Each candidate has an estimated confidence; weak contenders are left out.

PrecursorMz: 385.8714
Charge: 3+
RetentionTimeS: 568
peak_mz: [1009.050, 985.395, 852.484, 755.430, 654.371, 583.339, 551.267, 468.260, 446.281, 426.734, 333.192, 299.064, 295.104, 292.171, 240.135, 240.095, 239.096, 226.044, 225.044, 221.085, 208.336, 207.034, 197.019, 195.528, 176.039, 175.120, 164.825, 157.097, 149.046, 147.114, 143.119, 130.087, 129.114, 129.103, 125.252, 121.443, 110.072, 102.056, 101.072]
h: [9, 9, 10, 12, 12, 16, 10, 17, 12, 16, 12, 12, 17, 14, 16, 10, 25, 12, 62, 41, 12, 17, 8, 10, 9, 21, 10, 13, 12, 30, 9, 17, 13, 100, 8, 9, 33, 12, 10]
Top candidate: GVM(ox)PTAHLSAR [99%]
Mods: oxidation on M3 | Molecular formula: C48H82N16O15S | Theoretical neutral mass: 1154.5866 Da | Matched intensity: 43% | Backbone bonds with an ion: 8 of 10 | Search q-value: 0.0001 | Source protein: Uncharacterized ABC transporter ATP-binding protein YDR061W (YDR061W, Q12298) | Location: 90-100 | Organism: Saccharomyces cerevisiae | Precursor neutral mass: 1154.592 Da | Residues whose order the peaks leave open: G1-V2, S9-A10
Peak assignments: a2 at 129.103, imm H at 110.072, y1 at 175.120, y8(2+) at 426.734, b3-CH4SO at 240.135, y5 at 583.339, y5(2+) at 292.171, b2 at 157.097, imm R at 129.114, y3 at 333.192, y6 at 654.371, y4 at 446.281, y7 at 755.430, y8 at 852.484

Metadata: Sample species: Saccharomyces cerevisiae. Sample details: material: mitochondria; genotype: fmp40 deletion; method: Orbitrap Exploris 480, DDA positive mode. Peptides were generated by digestion with trypsin. The peptide ions were fragmented by HCD.